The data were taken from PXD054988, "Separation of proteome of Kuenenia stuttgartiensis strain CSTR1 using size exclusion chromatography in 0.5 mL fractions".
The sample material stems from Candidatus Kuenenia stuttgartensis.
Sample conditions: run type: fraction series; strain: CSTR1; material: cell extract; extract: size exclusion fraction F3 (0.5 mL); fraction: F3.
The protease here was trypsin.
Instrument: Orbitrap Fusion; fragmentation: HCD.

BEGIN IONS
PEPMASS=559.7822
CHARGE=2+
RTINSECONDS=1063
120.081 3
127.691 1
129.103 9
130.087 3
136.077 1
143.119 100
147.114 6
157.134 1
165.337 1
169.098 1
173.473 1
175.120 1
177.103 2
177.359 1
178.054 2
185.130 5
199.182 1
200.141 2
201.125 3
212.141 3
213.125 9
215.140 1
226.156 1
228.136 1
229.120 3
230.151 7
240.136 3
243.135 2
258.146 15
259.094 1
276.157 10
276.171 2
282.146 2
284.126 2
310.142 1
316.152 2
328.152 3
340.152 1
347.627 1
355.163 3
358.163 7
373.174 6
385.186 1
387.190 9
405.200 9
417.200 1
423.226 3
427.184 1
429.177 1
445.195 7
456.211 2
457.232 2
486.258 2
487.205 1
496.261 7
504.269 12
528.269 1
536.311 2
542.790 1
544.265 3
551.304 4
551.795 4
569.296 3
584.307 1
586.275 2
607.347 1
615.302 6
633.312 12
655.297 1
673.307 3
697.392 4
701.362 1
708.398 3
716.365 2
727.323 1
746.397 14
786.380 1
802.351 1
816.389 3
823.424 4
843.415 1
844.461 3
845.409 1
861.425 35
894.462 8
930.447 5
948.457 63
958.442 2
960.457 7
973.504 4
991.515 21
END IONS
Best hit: [Carbamidomethyl]-ISDIEVEEK
Posterior probability: 80%
Lower-ranked matches: none close
Precursor neutral mass: 1117.550 Da
What each peak is:
147.114  y1
276.157  y2
405.200  y3
504.269  y4
633.312  y5
746.397  y6
861.425  y7
948.457  y8
258.146  b2
373.174  b3
486.258  b4
615.302  b5
843.415  b7
129.103  y1-H2O
130.087  y1-NH3
387.190  y3-H2O
930.447  y8-H2O
240.136  b2-H2O
355.163  b3-H2O
143.119  a1
230.151  a2
201.125  int. DI-CO
215.140  int. IE-CO
229.120  int. DI
243.135  int. IE
259.094  int. EE
316.152  int. SDI
340.152  int. DIE-H2O
358.163  int. DIE
445.195  int. SDIE
457.232  int. DIEV
487.205  int. EVEE